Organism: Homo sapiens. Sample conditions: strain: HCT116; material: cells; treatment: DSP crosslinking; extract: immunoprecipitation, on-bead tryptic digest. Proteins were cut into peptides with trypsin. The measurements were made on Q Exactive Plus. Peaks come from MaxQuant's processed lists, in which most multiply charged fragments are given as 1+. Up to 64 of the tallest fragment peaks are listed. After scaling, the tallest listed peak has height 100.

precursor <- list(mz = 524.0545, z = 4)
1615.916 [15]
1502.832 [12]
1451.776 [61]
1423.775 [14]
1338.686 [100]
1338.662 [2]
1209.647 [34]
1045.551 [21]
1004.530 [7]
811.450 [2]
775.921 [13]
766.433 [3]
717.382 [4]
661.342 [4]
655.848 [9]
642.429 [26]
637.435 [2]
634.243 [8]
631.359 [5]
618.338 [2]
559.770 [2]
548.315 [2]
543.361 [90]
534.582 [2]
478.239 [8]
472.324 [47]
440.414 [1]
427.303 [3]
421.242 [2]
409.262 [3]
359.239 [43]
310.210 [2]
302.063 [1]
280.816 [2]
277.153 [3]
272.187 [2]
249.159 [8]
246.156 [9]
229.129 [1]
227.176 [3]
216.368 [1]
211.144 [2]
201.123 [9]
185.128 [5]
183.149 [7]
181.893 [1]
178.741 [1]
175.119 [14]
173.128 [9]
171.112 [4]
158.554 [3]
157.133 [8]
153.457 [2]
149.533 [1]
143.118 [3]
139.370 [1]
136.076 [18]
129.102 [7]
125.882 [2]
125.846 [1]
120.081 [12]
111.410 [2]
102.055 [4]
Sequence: KGKLPIVNEDDELVAIIAR - 99%
Molecular formula: C93H161N25O29; Theoretical neutral mass: 2092.1892 Da; Measured neutral mass: 2092.189 Da; Residues the ladder does not order: K1-L4, P5-I6, V7-D11
Fragment matches:
102.055: imm. E
143.118: internal VA-CO
157.133: internal AI-CO
171.112: internal VA
175.119: y1
183.149: internal LP-CO
185.128: internal AI
211.144: internal LP
227.176: internal II
229.129: y2-NH3
246.156: y2
272.187: y5 2+
310.210: internal PIV
359.239: y3
427.303: b4
472.324: y4
543.361: y5
637.435: b6
642.429: y6
717.382: b13-H2O 2+
775.921: b14 2+
811.450: b15 2+
1209.647: b11
1338.686: b12
1423.775: a13
1451.776: b13